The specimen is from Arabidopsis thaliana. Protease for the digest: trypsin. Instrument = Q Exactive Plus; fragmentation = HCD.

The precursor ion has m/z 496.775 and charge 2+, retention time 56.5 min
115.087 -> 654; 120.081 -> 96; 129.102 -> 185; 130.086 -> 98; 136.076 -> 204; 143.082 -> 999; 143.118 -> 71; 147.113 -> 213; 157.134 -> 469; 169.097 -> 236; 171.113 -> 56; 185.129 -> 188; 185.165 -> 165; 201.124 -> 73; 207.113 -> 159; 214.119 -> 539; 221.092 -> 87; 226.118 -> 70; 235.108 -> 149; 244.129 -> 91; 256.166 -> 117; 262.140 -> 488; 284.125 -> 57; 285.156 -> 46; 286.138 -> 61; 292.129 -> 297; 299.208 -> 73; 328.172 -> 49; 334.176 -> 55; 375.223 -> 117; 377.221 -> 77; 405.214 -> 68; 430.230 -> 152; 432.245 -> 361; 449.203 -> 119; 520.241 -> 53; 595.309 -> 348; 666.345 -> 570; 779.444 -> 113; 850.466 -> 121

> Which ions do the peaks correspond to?
147.113,y1
262.140,y2
375.223,y3
432.245,y4
595.309,y5
666.345,y6
850.466,y8
143.082,b2
214.119,b3
129.102,y1-H2O
130.086,y1-NH3
244.129,y2-H2O
115.087,a2
143.118,int(GL-CO)
157.134,int(AI-CO)
171.113,int(GL)
185.129,int(AI)
207.113,int(AY-CO)
221.092,int(YG)
235.108,int(AY)
256.166,int(AAI)
286.138,int(GLD)
292.129,int(AYG)
334.176,int(YGL)
405.214,int(IAYG)
449.203,int(YGLD)
136.076,Y immonium

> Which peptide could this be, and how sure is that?
AAAIAYGLDK
Conf.: firm, 99%
Alternative assignments: none

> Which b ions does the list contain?
b2 and b3.

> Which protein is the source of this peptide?
Heat shock 70 kDa protein 3 (HSP70-3, O65719), residues 182 to 191; the same sequence is also encoded elsewhere (other genes: 16).

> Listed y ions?
y1, y2, y3, y4, y5, y6 and y8.

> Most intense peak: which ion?
m/z 143.082 is identified as b2, representing the first 2 residues (AA), charge 1+.